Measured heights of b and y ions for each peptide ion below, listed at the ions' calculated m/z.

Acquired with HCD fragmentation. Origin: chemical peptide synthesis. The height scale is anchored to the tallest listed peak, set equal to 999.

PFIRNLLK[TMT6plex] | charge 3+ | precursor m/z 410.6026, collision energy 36
245.128	70	b2
257.660	30	b4^2
314.682	60	b5^2
371.224	10	b6^2
376.276	699	y1
436.798	100	y5^2
489.360	350	y2
493.340	470	y6^2
514.314	40	b4
566.874	999	y7^2
602.444	100	y3
628.357	150	b5
716.487	170	y4
741.441	40	b6

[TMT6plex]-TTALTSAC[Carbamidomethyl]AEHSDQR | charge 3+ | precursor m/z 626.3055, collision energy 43
175.119	280	y1
303.178	869	y2
321.651	40	y5^2
331.218	90	b1
418.204	30	y3
432.266	200	b2
503.303	999	b3
505.237	120	y4
616.387	470	b4
642.295	180	y5
717.434	200	b5
771.338	80	y6
804.466	130	b6
842.375	100	y7
875.504	90	b7
1002.406	80	y8
1035.534	50	b8
1073.443	30	y9
1160.475	30	y10
1261.523	20	y11

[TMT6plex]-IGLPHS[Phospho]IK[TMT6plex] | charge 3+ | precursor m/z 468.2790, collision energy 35
343.254	30	b1
374.239	110	b5^2
376.276	390	y1
397.212	20	y4^2
400.276	230	b2
445.739	90	y5^2
457.739	30	b6^2
489.360	220	y2
513.360	999	b3
610.413	70	b4
656.358	60	y3

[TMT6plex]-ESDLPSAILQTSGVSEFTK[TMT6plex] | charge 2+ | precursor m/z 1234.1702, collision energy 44
359.213	140	b1
376.276	140	y1
446.245	80	b2
477.323	80	y2
561.272	999	b3
624.392	80	y3
674.356	210	b4
753.434	30	y4
771.409	40	b5
840.466	100	y5
858.441	100	b6
929.478	140	b7
939.535	10	y6
996.556	30	y7
1042.562	60	b8
1083.588	30	y8
1155.646	20	b9
1184.636	20	y9
1312.695	10	y10

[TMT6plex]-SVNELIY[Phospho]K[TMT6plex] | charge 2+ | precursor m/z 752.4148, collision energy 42
317.202	999	b1
376.276	889	y1
416.271	420	b2
530.314	410	b3
619.305	430	y2
659.356	819	b4
732.389	220	y3
772.440	509	b5
845.474	140	y4
885.524	240	b6
974.516	30	y5
1088.559	50	y6
1128.554	70	b7
1187.627	20	y7

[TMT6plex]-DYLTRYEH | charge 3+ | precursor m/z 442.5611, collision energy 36
156.077	999	y1
345.197	739	b1
439.750	430	b5^2
448.183	90	y3
508.260	749	b2
521.282	130	b6^2
585.803	380	b7^2
621.345	260	b3
705.331	230	y5
722.392	120	b4
818.416	100	y6

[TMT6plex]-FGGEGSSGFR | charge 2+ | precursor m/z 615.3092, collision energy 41
175.119	999	y1
322.187	70	y2
377.239	320	b1
379.209	120	y3
434.260	200	b2
466.241	120	y4
491.282	270	b3
553.273	50	y5
610.294	629	y6
620.324	460	b4
677.346	420	b5
739.337	60	y7
764.378	330	b6
796.358	120	y8
851.410	250	b7
853.380	579	y9
908.431	450	b8

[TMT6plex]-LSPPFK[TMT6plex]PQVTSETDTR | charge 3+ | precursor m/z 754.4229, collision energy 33
175.119	70	y1
276.167	999	y2
343.254	190	b1
430.286	250	b2
492.241	40	y4
564.863	300	b6^2
677.418	90	b8^2
708.316	20	y6
726.953	70	b9^2
745.904	40	y11^2
771.460	30	b5
777.476	50	b10^2
809.364	40	y7
820.992	20	b11^2
867.965	50	y13^2
885.514	60	b12^2
908.432	10	y8
916.491	210	y14^2
936.038	10	b13^2
960.007	140	y15^2
993.551	549	b14^2
1044.075	20	b15^2
1128.718	30	b6
1133.543	180	y10

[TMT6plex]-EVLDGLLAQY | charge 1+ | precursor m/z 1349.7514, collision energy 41
359.213	999	b1
458.281	539	b2
571.365	220	b3
686.392	819	b4
743.414	749	b5
856.498	210	b6
969.582	50	b7
1040.619	20	b8

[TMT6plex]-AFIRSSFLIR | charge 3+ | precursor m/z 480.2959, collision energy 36
175.119	999	y1
274.681	20	y4^2
288.203	120	y2
301.207	210	b1
359.234	220	b4^2
401.287	240	y3
402.750	20	b5^2
439.764	30	y7^2
446.266	140	b6^2
448.276	819	b2
496.306	40	y8^2
519.800	639	b7^2
548.355	270	y4
561.360	290	b3
569.840	130	y9^2
576.342	899	b8^2
632.884	300	b9^2
635.388	280	y5
722.420	569	y6
1038.593	90	b7
1151.677	70	b8

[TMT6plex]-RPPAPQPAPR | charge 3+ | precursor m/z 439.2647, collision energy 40
175.119	959	y1
193.639	50	b1^2
220.634	50	y4^2
272.172	120	y2
290.692	60	b3^2
326.211	150	b4^2
333.190	90	y6^2
343.209	90	y3
374.737	90	b5^2
386.271	80	b1
417.235	40	y8^2
438.766	889	b6^2
440.262	999	y4
465.761	70	y9^2
487.293	280	b7^2
522.811	280	b8^2
568.320	70	y5
665.373	340	y6
736.410	50	y7
876.525	30	b6
930.516	140	y9